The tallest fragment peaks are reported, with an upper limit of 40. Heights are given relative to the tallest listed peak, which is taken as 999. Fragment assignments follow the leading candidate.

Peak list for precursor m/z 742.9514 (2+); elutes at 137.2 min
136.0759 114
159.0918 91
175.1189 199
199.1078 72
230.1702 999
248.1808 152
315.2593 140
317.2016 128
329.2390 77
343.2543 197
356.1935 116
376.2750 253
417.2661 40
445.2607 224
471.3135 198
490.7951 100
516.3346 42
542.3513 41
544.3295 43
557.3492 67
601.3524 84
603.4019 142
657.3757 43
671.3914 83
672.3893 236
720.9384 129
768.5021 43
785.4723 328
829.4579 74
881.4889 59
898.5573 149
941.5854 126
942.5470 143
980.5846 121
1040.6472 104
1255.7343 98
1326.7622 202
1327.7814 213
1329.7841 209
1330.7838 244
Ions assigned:
y1+ +R 175.1189
y9+ 941.5854
y10+ +V 1040.6472
b1+ +[TMT6plex]-S 317.2016
b2+ +Q 445.2607
b3+ +V 544.3295
b4+ +G 601.3524
b5+ +A 672.3893
b6+ +I 785.4723
b7+ +I 898.5573
y3-NH3+ 356.1935
a2+ 417.2661
a3+ 516.3346
tag ion 230.1702
Top candidate: [TMT6plex]-SQVGAIIITPTR
How sure: almost certain, 99%
PTMs: a TMT 6/10/11-plex tag on the N-terminus
Calculated monoisotopic mass: 1483.8925 Da
Error: -2.9 ppm
Share of listed intensity explained: 46%
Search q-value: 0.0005
Protein's organism: Homo sapiens
Precursor neutral mass: 1483.888 Da
Stretches of unproven order: I8-T11

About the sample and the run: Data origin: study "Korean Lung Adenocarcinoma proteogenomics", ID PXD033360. The sample analysed here came from Homo sapiens. Recorded for this sample: material: lung tissue; clinical group: never-smoker lung adenocarcinoma without EGFR or ALK alteration; extract: tryptic peptides, high-pH reversed-phase fraction, global proteome; fraction: 8. The sample was digested using trypsin. Fragmentation: HCD; instrument: Q Exactive.